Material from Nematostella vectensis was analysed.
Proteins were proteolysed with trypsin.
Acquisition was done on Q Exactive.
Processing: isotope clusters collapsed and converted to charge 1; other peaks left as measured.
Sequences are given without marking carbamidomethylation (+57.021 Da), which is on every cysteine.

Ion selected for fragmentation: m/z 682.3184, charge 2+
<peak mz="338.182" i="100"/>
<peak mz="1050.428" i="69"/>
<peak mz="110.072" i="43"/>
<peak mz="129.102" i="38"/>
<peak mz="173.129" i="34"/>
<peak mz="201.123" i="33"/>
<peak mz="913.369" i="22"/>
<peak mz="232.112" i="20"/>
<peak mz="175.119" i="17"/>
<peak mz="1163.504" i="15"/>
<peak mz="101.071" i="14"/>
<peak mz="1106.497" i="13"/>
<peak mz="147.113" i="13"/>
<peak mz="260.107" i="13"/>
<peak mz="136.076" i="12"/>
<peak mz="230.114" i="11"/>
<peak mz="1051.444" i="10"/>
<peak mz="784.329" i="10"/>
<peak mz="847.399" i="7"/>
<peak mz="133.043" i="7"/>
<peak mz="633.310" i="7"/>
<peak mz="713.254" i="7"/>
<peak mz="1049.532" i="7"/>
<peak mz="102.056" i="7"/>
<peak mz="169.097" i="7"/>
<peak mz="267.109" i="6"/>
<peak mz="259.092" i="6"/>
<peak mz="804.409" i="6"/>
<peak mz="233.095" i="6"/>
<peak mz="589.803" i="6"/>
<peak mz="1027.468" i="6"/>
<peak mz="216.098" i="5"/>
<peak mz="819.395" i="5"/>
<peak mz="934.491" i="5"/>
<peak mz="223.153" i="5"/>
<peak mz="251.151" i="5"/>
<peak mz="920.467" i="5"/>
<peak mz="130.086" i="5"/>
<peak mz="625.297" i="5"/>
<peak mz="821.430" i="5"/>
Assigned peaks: y2 = 338.182, y8 = 1050.428, Imm-H = 110.072, a2 = 173.129, b2 = 201.123, y7 = 913.369, y1 = 175.119, y9 = 1163.504, Imm-Y = 136.076, y6 = 784.329, Imm-E = 102.056, int. HE = 267.109, int. EE = 259.092, int. IH-CO = 223.153, int. IH = 251.151
ID: TVIHEEAMDYR
Probability correct: 99%
Not ruled out: none found
Modified residues: none
Calculated mass: 1362.6238 Da
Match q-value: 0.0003
Protein match: Golgi apparatus protein 1 (NEMVEDRAFT_v1g81294, A7RHA9)
Protein's organism: Nematostella vectensis
Precursor neutral mass: 1362.622 Da
Order taken from the database: T1-V2, E6-D9